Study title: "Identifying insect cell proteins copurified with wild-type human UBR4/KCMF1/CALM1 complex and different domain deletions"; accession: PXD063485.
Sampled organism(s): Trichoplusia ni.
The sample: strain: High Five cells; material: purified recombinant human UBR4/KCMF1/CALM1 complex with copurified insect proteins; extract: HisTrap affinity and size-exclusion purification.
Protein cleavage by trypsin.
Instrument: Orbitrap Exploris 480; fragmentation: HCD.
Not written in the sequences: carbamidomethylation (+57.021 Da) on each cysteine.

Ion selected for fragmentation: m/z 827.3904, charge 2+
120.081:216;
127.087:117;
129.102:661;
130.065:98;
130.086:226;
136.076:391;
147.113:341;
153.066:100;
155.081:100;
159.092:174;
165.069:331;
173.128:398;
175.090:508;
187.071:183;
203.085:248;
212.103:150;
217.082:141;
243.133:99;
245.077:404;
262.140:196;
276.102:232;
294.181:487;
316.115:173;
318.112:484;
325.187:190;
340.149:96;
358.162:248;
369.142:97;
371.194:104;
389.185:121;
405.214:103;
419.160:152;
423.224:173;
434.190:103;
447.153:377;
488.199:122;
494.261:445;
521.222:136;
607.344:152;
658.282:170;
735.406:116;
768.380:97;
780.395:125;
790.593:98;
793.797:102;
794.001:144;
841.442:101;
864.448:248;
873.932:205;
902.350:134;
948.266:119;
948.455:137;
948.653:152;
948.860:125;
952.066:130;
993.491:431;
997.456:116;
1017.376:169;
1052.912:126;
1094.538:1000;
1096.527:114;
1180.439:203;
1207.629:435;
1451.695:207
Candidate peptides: {"MADQ[+0.9840]LTEEQIAEFK": "almost certain"}
Mass error: +3.6 ppm; Bond coverage: 12 of 13; From protein: Calmodulin isoform X2 (LOC113505800, A0A7E5WV73); Measured neutral mass: 1652.766 Da
Ions assigned: imm. F = 120.081, y1-H2O = 129.102, y1-NH3 = 130.086, y1 = 147.113, a2 = 175.090, int(AD) = 187.071, b2 = 203.085, int(DQ[+0.9840]-CO) = 217.082, int(Q[+0.9840]L) = 243.133, int(DQ[+0.9840]) = 245.077, y2 = 294.181, int(ADQ[+0.9840]) = 316.115, b3 = 318.112, int(DQ[+0.9840]L) = 358.162, int(EQI) = 371.194, y3-H2O = 405.214, a4 = 419.160, y3 = 423.224, b4 = 447.153, int(TEEQ) = 488.199, y4 = 494.261, y5 = 607.344, y6 = 735.406, y7 = 864.448, b8-NH3 = 902.350, y8 = 993.491, y9 = 1094.538, y10 = 1207.629, y12 = 1451.695